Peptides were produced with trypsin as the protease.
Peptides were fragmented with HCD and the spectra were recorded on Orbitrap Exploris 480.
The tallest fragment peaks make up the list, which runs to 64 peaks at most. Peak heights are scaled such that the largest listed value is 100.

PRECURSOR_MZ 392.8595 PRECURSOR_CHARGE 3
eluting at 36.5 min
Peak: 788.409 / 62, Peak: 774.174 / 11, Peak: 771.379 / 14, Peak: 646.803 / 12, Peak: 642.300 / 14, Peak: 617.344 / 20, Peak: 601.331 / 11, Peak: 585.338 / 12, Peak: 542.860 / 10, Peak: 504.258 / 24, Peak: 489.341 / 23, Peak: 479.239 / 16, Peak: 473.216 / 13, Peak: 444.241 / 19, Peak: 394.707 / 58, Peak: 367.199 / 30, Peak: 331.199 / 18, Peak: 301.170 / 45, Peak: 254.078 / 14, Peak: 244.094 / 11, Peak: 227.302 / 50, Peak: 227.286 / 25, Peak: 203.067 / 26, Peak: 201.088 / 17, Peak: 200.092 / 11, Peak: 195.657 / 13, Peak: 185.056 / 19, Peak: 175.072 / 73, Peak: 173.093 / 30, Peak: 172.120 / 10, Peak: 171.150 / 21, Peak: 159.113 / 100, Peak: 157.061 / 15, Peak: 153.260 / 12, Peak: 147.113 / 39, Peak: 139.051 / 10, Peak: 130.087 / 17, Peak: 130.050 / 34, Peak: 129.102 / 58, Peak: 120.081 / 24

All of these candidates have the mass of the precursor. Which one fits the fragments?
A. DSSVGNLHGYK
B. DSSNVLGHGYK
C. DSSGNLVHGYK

DSSVGNLHGYK, listed as A.

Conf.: 0.99
Ion assignments:
- 129.10: y1-H2O
- 130.09: y1-NH3
- 147.11: y1
- 175.07: a2
- 185.06: b2-H2O
- 203.07: b2
- 367.20: y3
- 394.71: y7++
- 444.24: y8++
- 504.26: y4
- 617.34: y5
- 771.38: y7-NH3
- 788.41: y7